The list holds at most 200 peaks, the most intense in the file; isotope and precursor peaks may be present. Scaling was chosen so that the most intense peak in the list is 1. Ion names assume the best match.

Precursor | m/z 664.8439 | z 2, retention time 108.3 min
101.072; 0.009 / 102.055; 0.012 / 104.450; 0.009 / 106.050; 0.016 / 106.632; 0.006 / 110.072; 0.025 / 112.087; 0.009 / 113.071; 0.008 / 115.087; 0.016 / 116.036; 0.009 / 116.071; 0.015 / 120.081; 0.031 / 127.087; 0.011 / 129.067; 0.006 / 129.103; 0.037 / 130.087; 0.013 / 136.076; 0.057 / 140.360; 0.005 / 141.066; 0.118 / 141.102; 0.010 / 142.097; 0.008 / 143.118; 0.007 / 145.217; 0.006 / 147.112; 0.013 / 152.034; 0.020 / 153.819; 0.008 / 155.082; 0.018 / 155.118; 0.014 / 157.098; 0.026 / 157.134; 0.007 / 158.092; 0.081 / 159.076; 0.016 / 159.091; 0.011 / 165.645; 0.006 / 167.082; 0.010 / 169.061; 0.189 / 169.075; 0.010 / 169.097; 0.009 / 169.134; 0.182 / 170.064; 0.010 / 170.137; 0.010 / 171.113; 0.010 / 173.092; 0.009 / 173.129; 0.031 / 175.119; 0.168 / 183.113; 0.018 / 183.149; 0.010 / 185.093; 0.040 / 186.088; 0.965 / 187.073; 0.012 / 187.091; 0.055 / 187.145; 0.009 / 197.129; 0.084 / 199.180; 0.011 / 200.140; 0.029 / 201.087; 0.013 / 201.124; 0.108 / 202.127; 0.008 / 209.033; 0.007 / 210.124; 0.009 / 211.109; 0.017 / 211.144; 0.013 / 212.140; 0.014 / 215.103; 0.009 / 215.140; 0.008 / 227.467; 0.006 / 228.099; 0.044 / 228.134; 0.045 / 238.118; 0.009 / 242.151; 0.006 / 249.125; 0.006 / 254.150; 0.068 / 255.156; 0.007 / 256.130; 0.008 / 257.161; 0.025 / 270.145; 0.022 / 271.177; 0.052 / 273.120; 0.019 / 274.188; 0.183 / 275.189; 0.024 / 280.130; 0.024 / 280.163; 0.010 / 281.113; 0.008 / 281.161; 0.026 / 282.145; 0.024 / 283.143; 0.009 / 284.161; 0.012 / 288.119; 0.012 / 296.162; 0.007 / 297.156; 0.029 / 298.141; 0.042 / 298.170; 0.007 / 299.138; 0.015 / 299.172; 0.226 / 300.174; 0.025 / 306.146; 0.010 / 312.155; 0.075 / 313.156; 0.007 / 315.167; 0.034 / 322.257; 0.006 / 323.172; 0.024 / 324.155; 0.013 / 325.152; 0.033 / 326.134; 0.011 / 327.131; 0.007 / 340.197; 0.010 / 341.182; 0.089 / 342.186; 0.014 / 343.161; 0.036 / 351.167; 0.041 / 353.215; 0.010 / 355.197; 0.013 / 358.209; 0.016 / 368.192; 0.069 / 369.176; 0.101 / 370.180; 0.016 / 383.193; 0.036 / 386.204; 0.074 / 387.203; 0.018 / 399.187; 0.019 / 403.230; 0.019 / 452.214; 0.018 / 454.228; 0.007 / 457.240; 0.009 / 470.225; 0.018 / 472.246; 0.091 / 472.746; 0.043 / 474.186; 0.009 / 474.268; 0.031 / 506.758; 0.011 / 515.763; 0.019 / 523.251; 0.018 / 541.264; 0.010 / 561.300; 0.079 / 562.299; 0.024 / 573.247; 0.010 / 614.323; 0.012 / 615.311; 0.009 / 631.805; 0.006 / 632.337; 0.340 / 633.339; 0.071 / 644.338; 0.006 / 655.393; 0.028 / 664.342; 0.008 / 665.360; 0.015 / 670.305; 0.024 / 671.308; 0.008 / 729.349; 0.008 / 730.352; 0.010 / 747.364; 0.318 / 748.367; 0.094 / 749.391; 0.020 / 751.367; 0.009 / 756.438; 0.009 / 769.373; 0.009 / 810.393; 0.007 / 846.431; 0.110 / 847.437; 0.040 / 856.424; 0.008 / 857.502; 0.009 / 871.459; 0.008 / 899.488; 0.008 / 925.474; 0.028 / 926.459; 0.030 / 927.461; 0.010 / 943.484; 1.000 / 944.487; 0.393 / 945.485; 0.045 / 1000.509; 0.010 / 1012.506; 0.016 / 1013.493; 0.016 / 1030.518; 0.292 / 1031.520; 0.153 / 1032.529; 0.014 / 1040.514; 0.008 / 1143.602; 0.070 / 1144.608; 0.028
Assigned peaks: 102.06 [imm E], 112.09 [imm R-NH3], 141.07 [AS-H2O internal], 157.10 [SP-CO internal], 158.09 [a2], 159.08 [AS internal], 167.08 [SP-H2O internal], 169.06 [b2-NH3], 169.13 [PV-CO internal], 170.14 [PV-CO internal iso1], 173.09 [AE-CO internal], 173.13 [LS-CO internal], 175.12 [y1], 183.11 [LS-H2O internal], 185.09 [SP internal], 186.09 [b2], 187.07 [DA internal], 187.09 [b2 iso1], 197.13 [PV internal], 200.14 [NL-CO internal], 201.09 [AE internal], 201.12 [LS internal], 202.13 [LS internal iso1], 215.10 [VD internal], 228.13 [NL internal], 257.16 [y2-NH3], 271.18 [a3], 274.19 [y2], 275.19 [y2 iso1], 281.16 [b3-H2O], 282.15 [b3-NH3], 284.16 [SPV internal], 288.12 [SAE internal], 297.16 [NLS-H2O internal], 299.17 [b3], 300.17 [b3 iso1], 312.16 [PVD internal], 313.16 [PVD internal iso1], 315.17 [NLS internal], 358.21 [a4], 368.19 [b4-H2O], 369.18 [b4-NH3], 370.18 [b4-NH3 iso1], 383.19 [PVDA internal], 386.20 [b4], 399.19 [SPVD internal], 403.23 [y3], 457.24 [y4-NH3], 470.23 [PVDAS internal], 472.25 [y9²⁺], 472.75 [y9²⁺ iso1], 474.27 [y4], 506.76 [y10-H2O²⁺], 515.76 [y10²⁺], 541.26 [PVDASA internal], 561.30 [y5], 562.30 [y5 iso1], 614.32 [y6-H2O], 615.31 [y6-NH3], 632.34 [y6], 633.34 [y6 iso1], 729.35 [y7-H2O], 747.36 [y7], 748.37 [y7 iso1], 751.37 [b8-NH3], 846.43 [y8], 847.44 [y8 iso1], 925.47 [y9-H2O], 926.46 [b10], 927.46 [b10 iso1], 943.48 [y9], 944.49 [y9 iso1], 945.49 [y9 iso2], 1012.51 [y10-H2O], 1013.49 [y10-NH3], 1030.52 [y10], 1031.52 [y10 iso1], 1032.53 [y10 iso2], 1143.60 [y11], 1144.61 [y11 iso1]
Possible sequences:
1) ANLSPVDASAEVR, 0.99
Chemical formula: C55H93N17O21
Monoisotopic mass: 1327.6732 Da
Precursor mass error: +0.0 ppm
Bonds covered: 11 of 12
From protein: 2,3,4,5-tetrahydropyridine-2,6-dicarboxylate N-succinyltransferase (dapD, P0A4U9)
Residues: 17-29
Measured neutral mass: 1327.673 Da

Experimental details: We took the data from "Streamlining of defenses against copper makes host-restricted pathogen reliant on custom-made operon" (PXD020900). The sample analysed here came from Bordetella bronchiseptica. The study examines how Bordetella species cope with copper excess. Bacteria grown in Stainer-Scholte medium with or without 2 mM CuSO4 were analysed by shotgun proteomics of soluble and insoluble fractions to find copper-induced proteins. Conditions of this sample: material: cells; medium: Stainer-Scholte medium. enzyme=trypsin. Tandem mass spectra were obtained on Q Exactive.